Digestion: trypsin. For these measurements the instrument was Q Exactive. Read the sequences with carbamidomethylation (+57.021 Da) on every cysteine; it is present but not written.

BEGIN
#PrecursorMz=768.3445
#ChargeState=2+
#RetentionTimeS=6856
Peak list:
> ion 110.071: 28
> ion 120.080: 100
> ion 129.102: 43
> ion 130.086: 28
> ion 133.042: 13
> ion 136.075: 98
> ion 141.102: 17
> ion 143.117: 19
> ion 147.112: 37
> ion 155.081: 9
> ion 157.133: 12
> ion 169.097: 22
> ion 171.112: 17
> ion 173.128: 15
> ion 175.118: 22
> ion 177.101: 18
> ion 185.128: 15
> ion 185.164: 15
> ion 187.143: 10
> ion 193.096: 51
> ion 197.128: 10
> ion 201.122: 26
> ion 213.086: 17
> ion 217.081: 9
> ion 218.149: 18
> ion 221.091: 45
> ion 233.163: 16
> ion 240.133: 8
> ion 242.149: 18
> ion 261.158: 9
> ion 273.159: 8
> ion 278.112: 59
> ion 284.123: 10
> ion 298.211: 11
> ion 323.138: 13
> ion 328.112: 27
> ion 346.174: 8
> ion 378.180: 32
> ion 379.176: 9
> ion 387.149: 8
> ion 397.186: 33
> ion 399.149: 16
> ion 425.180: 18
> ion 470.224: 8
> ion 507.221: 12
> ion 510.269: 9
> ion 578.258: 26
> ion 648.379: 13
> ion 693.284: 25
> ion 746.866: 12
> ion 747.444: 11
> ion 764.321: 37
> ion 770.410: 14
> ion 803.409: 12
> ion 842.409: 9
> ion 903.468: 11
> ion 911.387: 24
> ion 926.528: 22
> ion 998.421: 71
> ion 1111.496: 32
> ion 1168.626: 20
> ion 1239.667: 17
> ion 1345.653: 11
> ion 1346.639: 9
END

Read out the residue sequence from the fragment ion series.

Since the precursor at m/z 768.3445 has charge 2+, its neutral mass is 1534.674 Da.

Here is the y series, read from the C-terminus and starting from water plus a proton (19.018):
y1 147.112: +128.094 = K
y2 218.149: +71.037 = A
y3 378.180: +160.031 = C(+57.02)
y4 507.221: +129.041 = E
y5 578.258: +71.037 = A
y6 693.284: +115.026 = D
y7 764.321: +71.037 = A
y8 911.387: +147.066 = F
y9 998.421: +87.034 = S
y10 1111.496: +113.075 = L/I
Beyond the last y ion, up to the whole peptide (MH+): 424.19 = a gap that this step does not resolve

b series from the N-terminal end, starting value H+ (1.007):
b2 221.091: +220.084 = tentatively G + Y, order unknown
b3 278.112: +57.021 = G
b4 425.180: +147.068 = F

Result: <220.084>GFLSFADAECAK, incomplete where a mass is shown. Mass does not tell L from I, so L stands for either.

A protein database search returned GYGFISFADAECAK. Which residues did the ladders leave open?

220.084 = GY (calculated 220.085)
Whole peptide: calculated 1534.676 Da, measured 1534.674.

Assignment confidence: very strong
Fragment annotation: 120.080: F immonium; 136.075: Y immonium; 998.421: y9; 278.112: b3; 193.096: a2; 221.091: b2; 129.102: y1-18; 764.321: y7; 147.112: y1; 397.186: a4; 1111.496: y10; 378.180: y3; 130.086: y1-17; 578.258: y5; 201.122: y2-17; 693.284: y6; 911.387: y8; 425.180: b4; 218.149: y2; 233.163: int FI-28; 133.042: C(cam) immonium; 507.221: y4; 261.158: int FI; 387.149: int ADAE